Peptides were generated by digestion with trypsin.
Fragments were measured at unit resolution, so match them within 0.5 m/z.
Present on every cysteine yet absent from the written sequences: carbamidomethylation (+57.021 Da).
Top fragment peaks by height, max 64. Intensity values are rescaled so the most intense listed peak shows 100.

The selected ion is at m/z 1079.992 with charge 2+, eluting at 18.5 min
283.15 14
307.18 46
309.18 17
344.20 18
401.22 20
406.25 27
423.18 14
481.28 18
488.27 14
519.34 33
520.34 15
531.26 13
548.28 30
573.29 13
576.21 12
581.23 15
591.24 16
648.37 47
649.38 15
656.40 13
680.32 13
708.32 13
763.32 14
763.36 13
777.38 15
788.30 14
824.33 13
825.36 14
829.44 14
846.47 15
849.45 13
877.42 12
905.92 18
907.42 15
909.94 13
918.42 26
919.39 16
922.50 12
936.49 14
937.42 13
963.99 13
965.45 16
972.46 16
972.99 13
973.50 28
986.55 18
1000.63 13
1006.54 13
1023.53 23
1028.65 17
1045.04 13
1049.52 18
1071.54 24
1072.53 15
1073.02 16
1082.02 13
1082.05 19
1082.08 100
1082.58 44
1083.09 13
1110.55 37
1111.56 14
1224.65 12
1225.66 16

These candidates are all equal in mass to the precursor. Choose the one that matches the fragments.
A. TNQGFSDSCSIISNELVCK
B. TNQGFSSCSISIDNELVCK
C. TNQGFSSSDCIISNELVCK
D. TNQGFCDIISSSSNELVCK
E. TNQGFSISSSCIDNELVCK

D

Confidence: 99%
Assigned peaks:
y2 307.18
b3 344.20
b4 401.22
y3 406.25
y4 519.34
y4 iso1 520.34
b5-17 531.26
b5 548.28
y5 648.37
y5 iso1 649.38
a6 680.32
b6 708.32
y7 849.45
b8-18 or y8-18 918.42
y8 or b8 936.49
y17^2+ 972.46
y9 1023.53
b9 1049.52
y10 1110.55
y10 iso1 1111.56